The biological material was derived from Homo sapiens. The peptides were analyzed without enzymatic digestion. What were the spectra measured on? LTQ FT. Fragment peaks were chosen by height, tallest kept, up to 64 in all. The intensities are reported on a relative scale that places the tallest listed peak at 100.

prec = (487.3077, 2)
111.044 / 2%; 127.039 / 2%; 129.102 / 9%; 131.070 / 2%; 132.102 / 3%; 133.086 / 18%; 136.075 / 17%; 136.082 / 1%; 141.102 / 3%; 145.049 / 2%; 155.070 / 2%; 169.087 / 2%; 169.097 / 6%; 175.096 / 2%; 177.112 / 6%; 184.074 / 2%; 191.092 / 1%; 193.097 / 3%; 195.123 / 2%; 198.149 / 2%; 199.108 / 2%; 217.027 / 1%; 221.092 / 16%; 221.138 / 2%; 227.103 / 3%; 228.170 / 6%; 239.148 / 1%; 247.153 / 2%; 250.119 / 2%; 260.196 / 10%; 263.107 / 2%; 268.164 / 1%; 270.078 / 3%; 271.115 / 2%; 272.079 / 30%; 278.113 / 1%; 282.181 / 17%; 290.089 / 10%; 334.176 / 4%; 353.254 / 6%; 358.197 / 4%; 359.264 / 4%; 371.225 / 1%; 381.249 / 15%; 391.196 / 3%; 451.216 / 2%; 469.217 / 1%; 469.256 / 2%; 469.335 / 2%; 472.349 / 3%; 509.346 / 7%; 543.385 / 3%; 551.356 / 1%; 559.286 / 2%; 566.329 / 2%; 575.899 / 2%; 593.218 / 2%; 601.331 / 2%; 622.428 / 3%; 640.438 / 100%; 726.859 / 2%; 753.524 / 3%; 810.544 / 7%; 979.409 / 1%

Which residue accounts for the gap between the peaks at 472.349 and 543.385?
The step is 71.036; alanine (A) has residue mass 71.037 and matches it.

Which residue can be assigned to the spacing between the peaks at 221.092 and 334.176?
Peak-to-peak difference 113.084; matches leucine or isoleucine (L/I), residue mass 113.084.

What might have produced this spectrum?
YGIPAIVKL, probability 99%

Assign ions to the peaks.
132.102 is y1 | 260.196 is y2 | 359.264 is y3 | 472.349 is y4 | 543.385 is y5 | 640.438 is y6 | 753.524 is y7 | 810.544 is y8 | 221.092 is b2 | 334.176 is b3 | 193.097 is a2 | 141.102 is internal-PA-CO | 169.097 is internal-PA | 228.170 is internal-VK | 268.164 is internal-GIP | 282.181 is internal-IPA | 381.249 is internal-PAIV | 509.346 is internal-PAIVK | 136.075 is imm(Y)

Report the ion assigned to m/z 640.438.
m/z 640.438 is identified as y6, representing the last 6 residues (PAIVKL), charge 1+.

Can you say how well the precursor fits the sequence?
Error in ppm: 0.0 (calculated m/z 487.3077).

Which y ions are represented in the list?
y1, y2, y3, y4, y5, y6, y7 and y8.

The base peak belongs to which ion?
The peak at m/z 640.438 comes from y6, that is, the last 6 residues (PAIVKL), charge 1+.